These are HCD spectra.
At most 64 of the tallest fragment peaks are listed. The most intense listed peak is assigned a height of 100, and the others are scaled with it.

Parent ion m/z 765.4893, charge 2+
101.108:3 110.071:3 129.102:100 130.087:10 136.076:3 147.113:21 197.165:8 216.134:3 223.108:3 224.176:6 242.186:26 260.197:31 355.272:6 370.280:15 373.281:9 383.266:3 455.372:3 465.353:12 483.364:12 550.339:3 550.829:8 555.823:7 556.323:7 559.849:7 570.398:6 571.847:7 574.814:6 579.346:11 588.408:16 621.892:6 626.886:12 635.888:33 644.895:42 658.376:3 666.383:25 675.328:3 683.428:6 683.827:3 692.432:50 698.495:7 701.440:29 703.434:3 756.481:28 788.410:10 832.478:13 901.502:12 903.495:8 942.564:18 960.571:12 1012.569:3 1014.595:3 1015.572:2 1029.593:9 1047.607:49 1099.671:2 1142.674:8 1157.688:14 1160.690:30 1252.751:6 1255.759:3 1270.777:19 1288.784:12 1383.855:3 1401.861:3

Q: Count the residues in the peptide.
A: Residue count: 13.

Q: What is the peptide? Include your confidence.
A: KLKISKEDSKILK, very strong, 99%

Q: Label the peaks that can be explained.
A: 101.108 a1 | 129.102 y1-H2O | 130.087 y1-NH3 | 147.113 y1 | 216.134 internal SK | 224.176 b2-H2O | 242.186 b2 | 260.197 y2 | 355.272 y3-H2O | 370.280 b3 | 373.281 y3 | 455.372 a4 | 465.353 b4-H2O | 483.364 b4 | 570.398 b5 | 571.847 y10-H2O++ | 579.346 b10++ | 588.408 y5 | 626.886 b11-H2O++ | 635.888 b11++ | 644.895 y11++ | 683.428 b12-H2O++ | 692.432 b12++ | 698.495 b6 | 701.440 y12++ | 703.434 y6 | 756.481 precursor-H2O++ | 832.478 y7 | 942.564 b8 | 960.571 y8 | 1012.569 b9-NH3 | 1029.593 b9 | 1047.607 y9 | 1142.674 y10-H2O | 1157.688 b10 | 1160.690 y10 | 1252.751 b11-H2O | 1270.777 b11 | 1288.784 y11 | 1383.855 b12 | 1401.861 y12

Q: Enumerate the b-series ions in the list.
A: b2, b3, b4, b5, b6, b8, b9, b10, b11 and b12.

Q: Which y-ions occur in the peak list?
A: y1, y2, y3, y5, y6, y7, y8, y9, y10, y11 and y12.

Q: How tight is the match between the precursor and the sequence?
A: Calculated m/z 765.4849 implies an error of +5.8 ppm.

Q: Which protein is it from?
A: Protein FRG1 (FRG1, Q14331), residues 220 to 232.